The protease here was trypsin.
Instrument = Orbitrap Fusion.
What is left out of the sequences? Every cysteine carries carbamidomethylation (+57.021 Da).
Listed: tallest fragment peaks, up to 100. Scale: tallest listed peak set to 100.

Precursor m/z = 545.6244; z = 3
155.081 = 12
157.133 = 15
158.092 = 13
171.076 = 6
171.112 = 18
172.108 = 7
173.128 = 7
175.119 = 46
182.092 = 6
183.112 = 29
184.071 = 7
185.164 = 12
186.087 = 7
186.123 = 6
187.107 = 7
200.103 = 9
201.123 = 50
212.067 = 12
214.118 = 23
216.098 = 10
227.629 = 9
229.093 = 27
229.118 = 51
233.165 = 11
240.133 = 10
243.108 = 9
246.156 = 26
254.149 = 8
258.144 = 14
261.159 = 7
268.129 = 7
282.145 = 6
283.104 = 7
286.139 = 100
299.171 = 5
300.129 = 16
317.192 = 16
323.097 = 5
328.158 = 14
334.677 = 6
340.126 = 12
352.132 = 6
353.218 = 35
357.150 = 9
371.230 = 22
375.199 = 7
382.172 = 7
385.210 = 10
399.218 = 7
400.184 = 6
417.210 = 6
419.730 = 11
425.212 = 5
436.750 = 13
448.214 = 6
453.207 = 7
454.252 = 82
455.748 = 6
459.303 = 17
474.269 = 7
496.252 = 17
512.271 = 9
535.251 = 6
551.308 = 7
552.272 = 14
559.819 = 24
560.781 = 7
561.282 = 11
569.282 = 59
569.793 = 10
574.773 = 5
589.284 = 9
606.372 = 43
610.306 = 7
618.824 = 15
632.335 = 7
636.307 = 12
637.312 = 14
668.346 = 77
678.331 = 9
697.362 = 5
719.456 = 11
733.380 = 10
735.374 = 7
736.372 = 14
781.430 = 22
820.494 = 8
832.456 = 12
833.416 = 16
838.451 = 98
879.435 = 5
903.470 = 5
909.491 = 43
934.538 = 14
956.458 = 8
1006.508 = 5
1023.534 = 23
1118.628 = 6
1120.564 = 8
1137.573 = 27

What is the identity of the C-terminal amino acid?
Arginine, R.

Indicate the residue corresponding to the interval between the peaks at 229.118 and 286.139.
That is a gap of 57.021, so it matches glycine (G) (residue mass 57.021).

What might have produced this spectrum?
LDGLVNNAGIVDHAAR [confident]

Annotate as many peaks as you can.
175.119: y1, 246.156: y2, 317.192: y3, 454.252: y4, 227.629: y4++, 569.282: y5, 668.346: y6, 334.677: y6++, 781.430: y7, 838.451: y8, 419.730: y8++, 909.491: y9, 1023.534: y10, 512.271: y10++, 1137.573: y11, 618.824: y12++, 229.118: b2, 286.139: b3, 158.092: y1-NH3, 1006.508: y10-NH3, 560.781: y11-NH3++, 610.306: y12-NH3++, 268.129: b3-H2O, 201.123: a2, 258.144: a3, 171.112: int(GL), 186.087: int(NA), 186.123: int(VN-CO), 214.118: int(VN), 229.093: int(NN), 243.108: int(NAG), 300.129: int(NNA), 357.150: int(NNAG), 385.210: int(DGLV)
Probable second peptide in the scan: QAVTNPSNTIFGVKR, charge 3, m/z 544.63; its peaks: 200.103: b2, 299.171: b3, 459.303: y4, 606.372: y5, 719.456: y6, 1118.628: y10